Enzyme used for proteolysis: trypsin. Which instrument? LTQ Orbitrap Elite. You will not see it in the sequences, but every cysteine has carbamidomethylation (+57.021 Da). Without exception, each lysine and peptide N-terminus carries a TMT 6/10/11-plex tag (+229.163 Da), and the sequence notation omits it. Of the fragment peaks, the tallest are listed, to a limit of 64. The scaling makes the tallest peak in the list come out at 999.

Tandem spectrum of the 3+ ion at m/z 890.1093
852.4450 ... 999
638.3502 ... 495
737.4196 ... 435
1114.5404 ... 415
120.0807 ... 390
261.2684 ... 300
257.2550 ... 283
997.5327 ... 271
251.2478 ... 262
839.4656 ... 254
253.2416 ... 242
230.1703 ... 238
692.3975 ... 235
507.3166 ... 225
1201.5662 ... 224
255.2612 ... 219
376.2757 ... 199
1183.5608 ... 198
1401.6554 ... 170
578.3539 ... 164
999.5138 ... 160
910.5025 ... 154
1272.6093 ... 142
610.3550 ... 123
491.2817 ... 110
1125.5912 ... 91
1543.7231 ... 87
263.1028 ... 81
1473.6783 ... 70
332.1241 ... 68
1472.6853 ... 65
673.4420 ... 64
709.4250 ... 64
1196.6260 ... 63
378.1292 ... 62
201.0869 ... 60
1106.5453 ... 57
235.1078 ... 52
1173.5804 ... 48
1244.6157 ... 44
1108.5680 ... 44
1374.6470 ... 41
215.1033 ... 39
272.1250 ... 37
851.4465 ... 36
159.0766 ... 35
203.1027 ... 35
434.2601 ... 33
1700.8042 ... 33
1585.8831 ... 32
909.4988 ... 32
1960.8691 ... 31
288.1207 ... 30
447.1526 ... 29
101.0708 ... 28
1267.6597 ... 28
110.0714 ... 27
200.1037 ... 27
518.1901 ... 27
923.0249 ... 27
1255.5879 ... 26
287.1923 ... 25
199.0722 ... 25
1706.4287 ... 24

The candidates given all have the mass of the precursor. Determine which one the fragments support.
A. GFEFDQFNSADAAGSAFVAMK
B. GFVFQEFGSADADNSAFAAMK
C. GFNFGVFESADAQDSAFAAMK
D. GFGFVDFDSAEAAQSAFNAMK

Option D, GFGFVDFDSAEAAQSAFNAMK. Number of matched b and y ions: 5 for A, 5 for B, 6 for C and 23 for D.

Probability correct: 99%
Ion assignments:
101.07 imm. Q
120.08 imm. F
159.08 SA internal
200.10 AQ internal
201.09 AE internal
215.10 VD internal
230.17 intact tag
235.11 DF-CO internal
263.10 DF internal
272.13 AEA internal
287.19 b1
288.12 SAE internal
376.28 y1
378.13 DFD internal
434.26 b2
491.28 b3
507.32 y2
578.35 y3
610.36 a4
638.35 b4
692.40 y4
709.43 a5
737.42 b5
839.47 y5
852.45 b6
910.50 y6
997.53 y7
999.51 b7
1108.57 y8-NH3
1114.54 b8
1125.59 y8
1173.58 a9
1183.56 b9-H2O
1196.63 y9
1201.57 b9
1244.62 a10
1267.66 y10
1272.61 b10
1401.66 b11
1472.69 b12
1473.68 b12 13C
1543.72 b13